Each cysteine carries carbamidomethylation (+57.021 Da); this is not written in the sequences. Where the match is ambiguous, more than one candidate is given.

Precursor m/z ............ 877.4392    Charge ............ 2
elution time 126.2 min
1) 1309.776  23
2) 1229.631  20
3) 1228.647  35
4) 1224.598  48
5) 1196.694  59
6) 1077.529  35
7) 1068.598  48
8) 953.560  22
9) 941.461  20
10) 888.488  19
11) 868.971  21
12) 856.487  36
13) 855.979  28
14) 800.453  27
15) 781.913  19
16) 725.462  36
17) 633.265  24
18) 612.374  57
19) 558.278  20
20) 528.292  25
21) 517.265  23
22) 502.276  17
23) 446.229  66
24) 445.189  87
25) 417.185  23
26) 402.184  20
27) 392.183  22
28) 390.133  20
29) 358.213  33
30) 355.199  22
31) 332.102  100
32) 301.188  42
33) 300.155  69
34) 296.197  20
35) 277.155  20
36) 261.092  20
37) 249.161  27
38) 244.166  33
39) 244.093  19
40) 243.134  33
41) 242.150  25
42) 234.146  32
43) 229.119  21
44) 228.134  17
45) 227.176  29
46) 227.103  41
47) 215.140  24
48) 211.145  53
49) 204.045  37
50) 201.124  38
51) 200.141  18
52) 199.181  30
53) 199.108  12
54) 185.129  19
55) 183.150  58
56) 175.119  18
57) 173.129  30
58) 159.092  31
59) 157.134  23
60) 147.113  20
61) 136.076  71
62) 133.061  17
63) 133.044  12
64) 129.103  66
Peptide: ALDMVFGIDQFAPDSK
Confidence in the match: 0.90
Elemental formula: C79H120N18O25S
Intensity explained: 19%
Bond coverage: 8 of 15
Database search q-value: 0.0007
Protein: Uncharacterized protein (NEMVEDRAFT_v1g246312, A7SN52)
Residues: 341-356
Protein's organism: Nematostella vectensis
Residues the ladder does not order: A1-L2, M4-V5, G7-F11, P13-D14
Peak annotations: 147.113 = y1 | 234.146 = y2 | 446.229 = y4 | 517.265 = y5 | 1077.529 = y10 | 1224.598 = y11 | 185.129 = b2 | 300.155 = b3 | 129.103 = y1-18 | 157.134 = a2

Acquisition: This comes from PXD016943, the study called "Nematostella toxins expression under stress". Source organism: Nematostella vectensis. Conditions of this sample: material: whole polyps (3 females pooled); strain: North Carolina population; treatment: control (20 °C, normal conditions). Peptides were generated by digestion with trypsin. These are HCD spectra acquired on Q Exactive.